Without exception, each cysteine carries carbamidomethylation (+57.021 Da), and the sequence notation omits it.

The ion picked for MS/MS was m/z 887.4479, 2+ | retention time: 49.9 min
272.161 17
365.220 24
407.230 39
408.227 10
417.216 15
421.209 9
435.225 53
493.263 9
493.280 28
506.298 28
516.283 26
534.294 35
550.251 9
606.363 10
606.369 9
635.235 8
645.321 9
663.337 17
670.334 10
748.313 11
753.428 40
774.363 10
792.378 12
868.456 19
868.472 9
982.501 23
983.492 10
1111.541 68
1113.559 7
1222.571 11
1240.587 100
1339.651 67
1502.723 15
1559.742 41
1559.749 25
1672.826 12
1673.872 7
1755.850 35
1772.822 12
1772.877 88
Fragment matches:
1240.587 y10
1111.541 y9
1339.651 y11
435.225 b4
1559.742 y13
753.428 y6
407.230 a4
534.294 b5
493.280 y4
506.298 a5
516.283 b5-H2O
365.220 y3
982.501 y8
868.456 y7
663.337 b6
272.161 b3
1502.723 y12
417.216 b4-H2O
1672.826 y14
792.378 b7
1222.571 y10-H2O
606.363 y5
670.334 y11^2+
774.363 b7-H2O
645.321 b6-H2O
Candidates: {"TLGYVEENDFIQFAK": "99%"}
Mass error: +10.8 ppm
Bonds covered: 12 of 14
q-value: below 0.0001
Measured neutral mass: 1772.881 Da

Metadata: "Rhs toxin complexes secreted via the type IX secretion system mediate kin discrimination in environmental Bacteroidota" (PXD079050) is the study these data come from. The origin of the sample is Chryseobacterium nematophagum. Experimental condition: material: culture supernatant (secreted proteins); time: overnight culture; extract: TCA precipitation. Protease used: trypsin. The instrument used was timsTOF HT.